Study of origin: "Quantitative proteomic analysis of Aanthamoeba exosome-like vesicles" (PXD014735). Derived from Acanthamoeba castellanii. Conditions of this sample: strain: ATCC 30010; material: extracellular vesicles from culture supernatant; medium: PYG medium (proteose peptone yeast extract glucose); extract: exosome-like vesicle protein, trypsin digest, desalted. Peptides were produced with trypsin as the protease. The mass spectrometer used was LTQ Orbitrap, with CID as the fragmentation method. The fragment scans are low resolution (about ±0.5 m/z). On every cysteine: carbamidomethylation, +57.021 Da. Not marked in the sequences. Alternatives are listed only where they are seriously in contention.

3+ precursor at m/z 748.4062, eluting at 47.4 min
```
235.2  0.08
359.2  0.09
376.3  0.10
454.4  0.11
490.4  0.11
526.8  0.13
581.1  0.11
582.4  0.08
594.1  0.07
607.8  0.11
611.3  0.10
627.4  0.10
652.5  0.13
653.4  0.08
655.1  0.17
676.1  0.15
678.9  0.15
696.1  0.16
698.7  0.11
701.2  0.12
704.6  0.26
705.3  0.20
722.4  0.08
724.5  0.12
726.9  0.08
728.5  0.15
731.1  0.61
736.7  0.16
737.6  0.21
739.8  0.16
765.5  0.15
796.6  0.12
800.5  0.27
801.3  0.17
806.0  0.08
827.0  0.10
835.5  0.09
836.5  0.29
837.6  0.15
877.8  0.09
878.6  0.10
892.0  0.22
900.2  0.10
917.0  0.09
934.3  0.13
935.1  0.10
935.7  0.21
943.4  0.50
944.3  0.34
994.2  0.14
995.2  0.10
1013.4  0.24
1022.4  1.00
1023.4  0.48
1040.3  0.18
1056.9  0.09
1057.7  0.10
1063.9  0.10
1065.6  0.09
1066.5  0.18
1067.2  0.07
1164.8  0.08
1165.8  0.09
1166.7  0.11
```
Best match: LSGTSQATPHVTGAVALYLGATK - confident
Modified residues: none; Error: +0.5 ppm; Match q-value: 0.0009; Protein: Peptidase, S8/S53 subfamily protein (ACA1_316750, L8GLP0); Position in protein: 263-285
Fragment matches:
376.3: y4
652.5: y6
765.5: y7
836.5: y8
935.7: y9
1164.8: y12
701.2: y14++
835.5: y17++
943.4: y19++
1022.4: y21++
1065.6: y22++
359.2: b4
655.1: b14++
704.6: b15++
796.6: b17++
594.1: y18-H2O+++
627.4: b7-H2O
728.5: b8-H2O
731.1: b16-H2O++
837.6: y8 isotope